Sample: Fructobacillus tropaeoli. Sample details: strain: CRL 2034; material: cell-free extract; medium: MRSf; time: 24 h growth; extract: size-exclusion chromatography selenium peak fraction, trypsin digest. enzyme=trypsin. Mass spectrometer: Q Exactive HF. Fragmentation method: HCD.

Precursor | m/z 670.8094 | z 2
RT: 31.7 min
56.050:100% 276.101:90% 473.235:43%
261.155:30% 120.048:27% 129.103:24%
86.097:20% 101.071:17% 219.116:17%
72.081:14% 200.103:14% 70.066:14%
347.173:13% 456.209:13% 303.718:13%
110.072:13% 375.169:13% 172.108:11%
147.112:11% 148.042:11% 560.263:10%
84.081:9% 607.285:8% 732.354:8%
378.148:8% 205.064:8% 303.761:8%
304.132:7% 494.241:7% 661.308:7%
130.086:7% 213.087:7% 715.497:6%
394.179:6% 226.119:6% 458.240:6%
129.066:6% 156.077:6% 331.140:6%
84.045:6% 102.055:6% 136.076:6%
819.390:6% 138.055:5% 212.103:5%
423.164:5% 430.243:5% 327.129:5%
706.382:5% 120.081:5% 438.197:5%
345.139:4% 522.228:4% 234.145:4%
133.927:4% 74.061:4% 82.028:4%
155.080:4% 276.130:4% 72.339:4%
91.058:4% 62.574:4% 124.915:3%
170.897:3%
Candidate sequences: {"AGM[Oxidation]VFSATSPDNK": "99%"}
Modified residues: oxidation on M3 | Molecular formula: C56H89N15O21S | Error: -2.7 ppm | Share of listed intensity explained: 49% | Cleavages seen: 10 of 12 | Protein match: CTP synthase (pyrG, A0A3F3H0R7) | Residues: 481-493 | Protein's organism: Fructobacillus tropaeoli | Measured neutral mass: 1339.604 Da | Order taken from the database: A1-G2, P10-D11
Marked peaks:
m/z 70.066: imm(P)
m/z 72.081: imm(V)
m/z 74.061: imm(T)
m/z 84.081: imm(K-NH3)
m/z 101.071: a2
m/z 120.081: imm(F)
m/z 129.066: b2
m/z 129.103: y1-H2O
m/z 130.086: y1-NH3
m/z 147.112: y1
m/z 212.103: b3-CH4SO
m/z 261.155: y2
m/z 276.101: b3
m/z 304.132: internal GM[Oxidation]V
m/z 327.129: internal PDN
m/z 347.173: a4
m/z 375.169: b4
m/z 394.179: internal M[Oxidation]VF
m/z 456.209: y4-NH3
m/z 458.240: b5-CH4SO
m/z 473.235: y4
m/z 560.263: y5
m/z 661.308: y6
m/z 732.354: y7
m/z 819.390: y8